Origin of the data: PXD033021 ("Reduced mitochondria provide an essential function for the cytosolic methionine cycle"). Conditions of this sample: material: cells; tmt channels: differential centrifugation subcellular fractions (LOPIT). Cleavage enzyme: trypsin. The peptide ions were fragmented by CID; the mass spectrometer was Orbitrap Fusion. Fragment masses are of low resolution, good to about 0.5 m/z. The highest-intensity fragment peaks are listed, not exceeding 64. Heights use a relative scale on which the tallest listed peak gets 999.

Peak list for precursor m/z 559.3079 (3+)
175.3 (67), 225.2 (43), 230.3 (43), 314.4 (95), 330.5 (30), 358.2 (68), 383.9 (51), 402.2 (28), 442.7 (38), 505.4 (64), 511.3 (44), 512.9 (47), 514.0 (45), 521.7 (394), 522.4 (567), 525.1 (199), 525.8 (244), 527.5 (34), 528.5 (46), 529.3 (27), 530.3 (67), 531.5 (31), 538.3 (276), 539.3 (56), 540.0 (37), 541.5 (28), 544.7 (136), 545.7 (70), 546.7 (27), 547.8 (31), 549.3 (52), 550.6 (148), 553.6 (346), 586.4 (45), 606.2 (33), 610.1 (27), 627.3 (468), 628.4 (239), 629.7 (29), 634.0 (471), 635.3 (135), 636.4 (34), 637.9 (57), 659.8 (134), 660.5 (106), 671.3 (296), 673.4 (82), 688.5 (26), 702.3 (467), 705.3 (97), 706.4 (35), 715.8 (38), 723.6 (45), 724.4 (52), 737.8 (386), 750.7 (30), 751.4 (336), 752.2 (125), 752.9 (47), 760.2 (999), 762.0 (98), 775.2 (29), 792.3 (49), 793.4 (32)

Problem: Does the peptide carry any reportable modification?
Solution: Yes. Present: a TMT 6/10/11-plex tag on the N-terminus.

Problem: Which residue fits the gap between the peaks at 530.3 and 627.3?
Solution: The gap equals 97.0 and corresponds to proline (P), which has a residue mass of 97.1.

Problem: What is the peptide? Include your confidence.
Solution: (tmt)-QFEASTRPGAAGVR [almost certain, 99%]

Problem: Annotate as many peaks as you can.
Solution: y7 2+ (314.4), b1 (358.2), y4 (402.2), y9 2+ (442.7), y11 2+ (521.7), b7 2+ (525.1), y6 (530.3), p-H2O 3+ (553.6), y12 2+ (586.4), y7 (627.3), y7 iso1 (628.4), b3 (634.0), b10 2+ (637.9), y13 2+ (659.8), b11 2+ (673.4), b12 2+ (702.3), b4 (705.3), b4 iso1 (706.4), b13 2+ (751.4), b5 (792.3), b5 iso1 (793.4)

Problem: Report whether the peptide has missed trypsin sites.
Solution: None.

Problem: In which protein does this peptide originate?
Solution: t-SNARE coiled-coil homology domain-containing protein (PAPYR_6142, A0ABQ8UIF0), residues 95 to 108.

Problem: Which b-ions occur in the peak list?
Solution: b1, b3, b4, b5, b7, b10, b11, b12 and b13.

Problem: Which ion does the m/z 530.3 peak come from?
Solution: Peak m/z 530.3 -> y6: the last 6 residues (GAAGVR), charge 1+.